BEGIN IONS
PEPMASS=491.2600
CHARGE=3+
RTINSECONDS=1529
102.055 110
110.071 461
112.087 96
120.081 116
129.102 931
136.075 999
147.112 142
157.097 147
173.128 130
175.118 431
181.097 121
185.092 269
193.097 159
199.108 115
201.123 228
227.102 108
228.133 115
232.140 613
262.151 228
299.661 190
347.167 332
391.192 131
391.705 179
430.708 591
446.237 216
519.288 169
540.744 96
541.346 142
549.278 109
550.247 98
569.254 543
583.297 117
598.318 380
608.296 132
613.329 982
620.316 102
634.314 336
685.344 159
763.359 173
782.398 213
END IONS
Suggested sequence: KKVQEFEHVN(deam)GR
Probability correct: 99%
Explained intensity: 33%
Bonds covered: 6 of 11
Species: Homo sapiens
Assignments: 175.118 [y1 +R] | 232.140 [y2 +G] | 347.167 [y3 +N(deam)] | 446.237 [y4 +V] | 583.297 [y5 +H] | 608.296 [y10^2] | 129.102 [b2^2 +KK] | 550.247 [y9-NH3^2] | 102.055 [imm. E] | 110.071 [imm. H] | 112.087 [imm. R-NH3] | 120.081 [imm. F]

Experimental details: The material is from Homo sapiens. Conditions of this sample: material: cultured cells; fraction: HILIC fraction 13. Digestion was done with trypsin. Spectra were acquired by HCD fragmentation.